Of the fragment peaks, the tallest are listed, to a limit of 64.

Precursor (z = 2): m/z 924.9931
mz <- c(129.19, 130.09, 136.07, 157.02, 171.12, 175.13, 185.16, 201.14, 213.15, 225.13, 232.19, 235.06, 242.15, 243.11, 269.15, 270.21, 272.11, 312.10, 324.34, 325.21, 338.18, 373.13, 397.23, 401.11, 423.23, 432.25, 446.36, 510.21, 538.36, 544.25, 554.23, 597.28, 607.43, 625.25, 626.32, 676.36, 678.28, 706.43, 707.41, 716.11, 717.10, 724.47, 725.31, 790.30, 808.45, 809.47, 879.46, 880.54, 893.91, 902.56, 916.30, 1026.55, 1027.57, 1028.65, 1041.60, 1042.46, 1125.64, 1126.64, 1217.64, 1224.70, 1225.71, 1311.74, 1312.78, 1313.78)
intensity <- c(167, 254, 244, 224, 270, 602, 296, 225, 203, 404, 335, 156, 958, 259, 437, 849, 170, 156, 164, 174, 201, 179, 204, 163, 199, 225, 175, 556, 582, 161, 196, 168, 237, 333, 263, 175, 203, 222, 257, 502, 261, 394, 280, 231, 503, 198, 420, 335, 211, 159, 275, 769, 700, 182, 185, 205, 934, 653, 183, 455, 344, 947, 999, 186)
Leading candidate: LGVMHSVVFAGFSASALR
Match confidence: very strong
Alternative assignments: nothing close
Mods: none
Chemical formula: C84H133N23O22S
Precursor mass error: +0.0 ppm
Bond coverage: 11 of 17
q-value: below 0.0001
Protein match: Acetyl-coenzyme A synthetase (acsA, A0R5G1)
Residues the ladder does not order: L1-G2, G11-A14, S15-L17
Labelled peaks: 175.13 y1; 446.36 y4; 808.45 y8; 879.46 y9; 1026.55 y10; 1125.64 y11; 1224.70 y12; 1311.74 y13; 171.12 b2; 270.21 b3; 401.11 b4; 538.36 b5; 625.25 b6; 724.47 b7; 1041.60 b10; 607.43 b6-H2O; 706.43 b7-H2O; 707.41 b7-NH3; 242.15 a3; 597.28 a6; 1217.64 a12; 916.30 precursor-H2O++; 809.47 y8 isotope; 1126.64 y11 isotope; 1225.71 y12 isotope

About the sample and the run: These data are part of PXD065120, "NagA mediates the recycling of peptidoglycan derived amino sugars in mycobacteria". The sample under study is from Mycolicibacterium smegmatis. The sample: material: whole cells; medium: Middlebrook 7H9; time: mid-exponential phase (OD600 0.8); genotype: nagA deletion mutant. The peptides result from digestion with trypsin. Run on Orbitrap Fusion. Fragment masses are of low resolution, good to about 0.5 m/z.